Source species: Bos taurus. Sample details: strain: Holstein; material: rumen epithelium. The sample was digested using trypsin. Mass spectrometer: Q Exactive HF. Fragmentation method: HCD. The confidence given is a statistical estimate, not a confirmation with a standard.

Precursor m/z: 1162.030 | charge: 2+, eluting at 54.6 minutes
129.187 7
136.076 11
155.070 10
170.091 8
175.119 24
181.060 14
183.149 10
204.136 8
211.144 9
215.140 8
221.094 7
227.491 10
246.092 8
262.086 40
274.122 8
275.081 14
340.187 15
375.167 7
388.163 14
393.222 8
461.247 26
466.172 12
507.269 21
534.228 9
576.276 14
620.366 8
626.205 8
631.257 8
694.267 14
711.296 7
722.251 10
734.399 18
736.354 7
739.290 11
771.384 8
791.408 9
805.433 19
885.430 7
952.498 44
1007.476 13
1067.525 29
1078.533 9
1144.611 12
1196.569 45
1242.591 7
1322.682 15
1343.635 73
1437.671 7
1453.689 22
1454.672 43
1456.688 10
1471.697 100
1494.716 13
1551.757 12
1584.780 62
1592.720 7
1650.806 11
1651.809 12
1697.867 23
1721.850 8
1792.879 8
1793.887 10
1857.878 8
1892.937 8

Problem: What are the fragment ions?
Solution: 136.076 is Imm-Y | 175.119 is y1 | 221.094 is b2 | 246.092 is internal-MN | 274.122 is internal-C[+57.0215]L | 275.081 is internal-NC[+57.0215] | 388.163 is internal-NC[+57.0215]L | 393.222 is y3 | 466.172 is b4 | 507.269 is y4 | 626.205 is b5 | 711.296 is a6 | 734.399 is y6 | 736.354 is y12²⁺ | 739.290 is b6 | 805.433 is y7 | 952.498 is y8 | 1067.525 is y9 | 1196.569 is y10 | 1343.635 is y11 | 1453.689 is y12-H2O | 1454.672 is y12-NH3 | 1471.697 is y12 | 1584.780 is y13 | 1697.867 is y14 | 1857.878 is y15

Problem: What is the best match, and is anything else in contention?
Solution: YGMNC[+57.0215]LIQFEDFANINAFR
Match confidence: firm
Also possible: none close

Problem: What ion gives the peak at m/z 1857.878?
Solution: m/z 1857.878 is labelled y15, which refers to the last 15 residues (CLIQFEDFANINAFR), charge 1+.

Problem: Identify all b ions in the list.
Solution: b2, b4, b5 and b6.

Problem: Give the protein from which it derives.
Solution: Malic enzyme (ME1, B8Y898), residues 236 to 254.